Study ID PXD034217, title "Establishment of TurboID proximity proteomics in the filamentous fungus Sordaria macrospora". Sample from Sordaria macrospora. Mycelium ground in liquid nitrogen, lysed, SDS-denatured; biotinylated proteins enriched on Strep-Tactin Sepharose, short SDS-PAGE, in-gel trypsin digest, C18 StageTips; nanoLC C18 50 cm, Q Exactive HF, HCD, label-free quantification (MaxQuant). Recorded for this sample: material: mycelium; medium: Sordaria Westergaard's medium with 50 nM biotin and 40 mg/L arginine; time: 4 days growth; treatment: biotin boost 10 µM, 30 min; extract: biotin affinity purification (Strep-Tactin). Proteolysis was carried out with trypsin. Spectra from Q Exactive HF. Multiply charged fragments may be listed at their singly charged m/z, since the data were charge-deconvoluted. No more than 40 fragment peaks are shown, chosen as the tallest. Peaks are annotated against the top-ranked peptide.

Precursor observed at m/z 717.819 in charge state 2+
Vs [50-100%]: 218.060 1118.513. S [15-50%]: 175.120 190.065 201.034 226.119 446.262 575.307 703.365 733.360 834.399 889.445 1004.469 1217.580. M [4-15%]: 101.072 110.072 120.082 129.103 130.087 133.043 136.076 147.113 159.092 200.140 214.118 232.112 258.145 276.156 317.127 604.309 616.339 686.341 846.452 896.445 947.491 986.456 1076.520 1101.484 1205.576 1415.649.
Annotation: 147.11 y1 | 276.16 y2 | 446.26 y4 | 575.31 y5 | 703.37 y6 | 889.45 y7 | 1004.47 y8 | 1118.51 y9 | 1217.58 y10 | 218.06 b2 | 317.13 b3 | 129.10 y1-H2O | 130.09 y1-NH3 | 258.15 y2-H2O | 686.34 y6-NH3 | 986.46 y8-H2O | 1101.48 y9-NH3 | 190.07 a2 | 214.12 VN internal | 101.07 imm. Q | 133.04 imm. C(cam) | 159.09 imm. W
Possible identities:
1) GC[+57.0215]VNS[+27.9949]WQEGLEK (0.90)
Mods: carbamidomethylation on C2 and formylation on S5
Formula: C60H91N17O22S
Bonds covered: 9 of 11
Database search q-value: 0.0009
Protein match: Biotin carboxylase (SMACR_09567, A0A8S8ZG96)
Protein positions: 222-233
Residues the ladder does not order: G1-C2, G9-L10